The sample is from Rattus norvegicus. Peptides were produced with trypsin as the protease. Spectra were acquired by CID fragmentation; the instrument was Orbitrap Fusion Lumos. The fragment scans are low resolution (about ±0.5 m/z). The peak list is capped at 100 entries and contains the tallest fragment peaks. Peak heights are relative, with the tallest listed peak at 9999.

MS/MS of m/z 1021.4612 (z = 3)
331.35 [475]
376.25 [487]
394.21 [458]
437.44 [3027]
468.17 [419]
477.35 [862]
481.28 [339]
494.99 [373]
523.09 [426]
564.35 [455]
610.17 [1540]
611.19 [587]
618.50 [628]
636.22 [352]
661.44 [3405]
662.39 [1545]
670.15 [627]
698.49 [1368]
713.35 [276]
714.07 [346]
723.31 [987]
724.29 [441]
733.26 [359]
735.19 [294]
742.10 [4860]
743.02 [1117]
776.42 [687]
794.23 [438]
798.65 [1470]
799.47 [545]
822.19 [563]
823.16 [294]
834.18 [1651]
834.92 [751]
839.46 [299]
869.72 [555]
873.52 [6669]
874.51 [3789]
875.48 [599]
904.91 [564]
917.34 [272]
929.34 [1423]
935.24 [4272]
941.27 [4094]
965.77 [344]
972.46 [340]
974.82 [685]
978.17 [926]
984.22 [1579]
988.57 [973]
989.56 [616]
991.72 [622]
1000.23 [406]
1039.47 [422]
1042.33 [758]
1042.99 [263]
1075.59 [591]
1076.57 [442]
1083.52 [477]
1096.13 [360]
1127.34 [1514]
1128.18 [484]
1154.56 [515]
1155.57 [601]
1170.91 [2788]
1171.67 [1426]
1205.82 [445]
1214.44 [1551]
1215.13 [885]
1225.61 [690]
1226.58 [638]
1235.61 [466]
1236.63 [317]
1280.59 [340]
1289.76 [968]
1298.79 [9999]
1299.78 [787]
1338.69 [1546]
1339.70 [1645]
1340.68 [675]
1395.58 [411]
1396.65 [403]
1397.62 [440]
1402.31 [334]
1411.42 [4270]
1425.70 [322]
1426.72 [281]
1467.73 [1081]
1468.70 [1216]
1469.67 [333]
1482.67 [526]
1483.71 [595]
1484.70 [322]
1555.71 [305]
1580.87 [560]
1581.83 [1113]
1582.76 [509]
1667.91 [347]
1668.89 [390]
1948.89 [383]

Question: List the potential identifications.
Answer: (+42.01)-AEPQPASSGLTDEAALSC(+57.02)C(+57.02)SDPDPSTK(+229.16)
Certainty: 0.99

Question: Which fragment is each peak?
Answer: 331.35 is y4^2; 376.25 is y1; 437.44 is y6^2; 468.17 is b4; 477.35 is y2; 564.35 is y3; 636.22 is b6; 661.44 is y4; 662.39 is y4 M+1; 698.49 is y10^2; 723.31 is b7; 724.29 is b7 M+1; 742.10 is y11^2; 776.42 is y5; 798.65 is y12^2; 834.18 is y13^2; 873.52 is y6; 874.51 is y6 M+1; 988.57 is y7; 989.56 is y7 M+1; 991.72 is y16^2; 1075.59 is y8; 1076.57 is y8 M+1; 1127.34 is y19^2; 1170.91 is y20^2; 1214.44 is y21^2; 1235.61 is y9; 1236.63 is y9 M+1; 1395.58 is y10; 1467.73 is b15; 1468.70 is b15 M+1; 1482.67 is y11; 1483.71 is y11 M+1; 1580.87 is b16; 1667.91 is b17; 1668.89 is b17 M+1

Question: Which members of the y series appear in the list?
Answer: y1, y2, y3, y4, y5, y6, y7, y8, y9, y10, y11, y12, y13, y16, y19, y20 and y21.